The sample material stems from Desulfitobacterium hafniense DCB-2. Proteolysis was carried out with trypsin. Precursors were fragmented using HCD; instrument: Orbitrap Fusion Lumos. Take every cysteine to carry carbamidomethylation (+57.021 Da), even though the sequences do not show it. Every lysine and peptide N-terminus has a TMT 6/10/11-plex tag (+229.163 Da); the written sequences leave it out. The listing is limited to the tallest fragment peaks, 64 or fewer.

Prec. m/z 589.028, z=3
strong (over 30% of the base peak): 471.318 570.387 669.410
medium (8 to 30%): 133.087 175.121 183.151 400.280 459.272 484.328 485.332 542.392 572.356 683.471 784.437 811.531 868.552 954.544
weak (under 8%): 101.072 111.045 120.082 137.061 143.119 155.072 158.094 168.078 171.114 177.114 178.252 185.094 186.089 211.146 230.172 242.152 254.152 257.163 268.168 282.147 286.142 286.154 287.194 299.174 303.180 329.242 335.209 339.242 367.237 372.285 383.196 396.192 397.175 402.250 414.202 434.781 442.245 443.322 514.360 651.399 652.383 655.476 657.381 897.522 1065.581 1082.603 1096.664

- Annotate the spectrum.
  175.121 is y1, 303.180 is y3, 402.250 is y4, 459.272 is y5, 572.356 is y6, 669.410 is y7, 335.209 is y7++, 784.437 is y8, 897.522 is y9, 954.544 is y10, 1082.603 is y11, 287.194 is b1, 400.280 is b2, 471.318 is b3, 570.387 is b4, 683.471 is b5, 811.531 is b6, 868.552 is b7, 1096.664 is b9, 158.094 is y1-NH3, 286.154 is y3-NH3, 442.245 is y5-NH3, 652.383 is y7-NH3, 1065.581 is y11-NH3, 372.285 is a2, 443.322 is a3, 542.392 is a4, 655.476 is a5, 143.119 is AV-CO internal, 171.114 is AV internal, 183.151 is PL-CO internal, 186.089 is QG internal, 211.146 is PL internal, 242.152 is IQ internal, 268.168 is PLG internal, 286.142 is GLD internal, 299.174 is IQG internal, 367.237 is PLGV internal, 383.196 is GLDP internal, 414.202 is QGLD internal, 101.072 is Q immonium, 230.172 is tag ion

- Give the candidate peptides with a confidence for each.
  GLAVIQGLDPLGVGAR (near certain, 99%)

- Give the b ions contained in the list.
  b1, b2, b3, b4, b5, b6, b7 and b9.

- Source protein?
  RNA polymerase, sigma 54 subunit, RpoN (Dhaf_4719, B8FXW3), residues 174 to 189.